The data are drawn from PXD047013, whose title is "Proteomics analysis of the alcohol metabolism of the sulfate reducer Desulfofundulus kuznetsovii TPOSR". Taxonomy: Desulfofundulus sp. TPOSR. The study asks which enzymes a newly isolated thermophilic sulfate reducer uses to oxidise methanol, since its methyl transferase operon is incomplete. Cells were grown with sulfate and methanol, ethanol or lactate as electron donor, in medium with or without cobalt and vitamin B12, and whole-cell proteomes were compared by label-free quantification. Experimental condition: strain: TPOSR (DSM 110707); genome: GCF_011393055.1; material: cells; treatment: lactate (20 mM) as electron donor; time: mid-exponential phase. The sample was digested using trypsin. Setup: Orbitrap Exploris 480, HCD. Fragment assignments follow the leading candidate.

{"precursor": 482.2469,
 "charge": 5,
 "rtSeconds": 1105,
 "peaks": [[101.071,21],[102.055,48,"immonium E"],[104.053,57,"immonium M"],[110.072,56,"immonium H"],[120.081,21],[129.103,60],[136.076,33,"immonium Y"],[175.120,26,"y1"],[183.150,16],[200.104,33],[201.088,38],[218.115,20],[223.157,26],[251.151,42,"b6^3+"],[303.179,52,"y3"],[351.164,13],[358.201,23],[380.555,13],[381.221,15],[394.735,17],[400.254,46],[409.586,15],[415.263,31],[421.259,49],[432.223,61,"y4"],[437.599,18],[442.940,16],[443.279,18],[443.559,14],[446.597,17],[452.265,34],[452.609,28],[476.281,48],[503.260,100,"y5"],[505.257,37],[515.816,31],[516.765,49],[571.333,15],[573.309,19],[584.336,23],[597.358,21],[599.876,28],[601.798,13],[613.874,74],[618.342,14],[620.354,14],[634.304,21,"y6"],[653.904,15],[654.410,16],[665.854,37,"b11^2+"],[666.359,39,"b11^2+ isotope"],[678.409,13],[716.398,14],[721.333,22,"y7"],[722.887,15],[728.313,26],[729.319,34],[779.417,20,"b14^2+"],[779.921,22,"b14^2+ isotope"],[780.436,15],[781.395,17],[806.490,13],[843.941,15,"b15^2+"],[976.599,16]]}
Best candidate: KYPHKPIM(+15.99)GVYLGGESMAEGAR (90%)
Molecular formula: C106H167N29O31S2
Intensity explained: 36%
Bond coverage: 9 of 21
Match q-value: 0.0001
Neutral mass: 2406.198 Da
Residues the ladder does not order: K1-P6, I7-Y11, L12-G14, G20-A21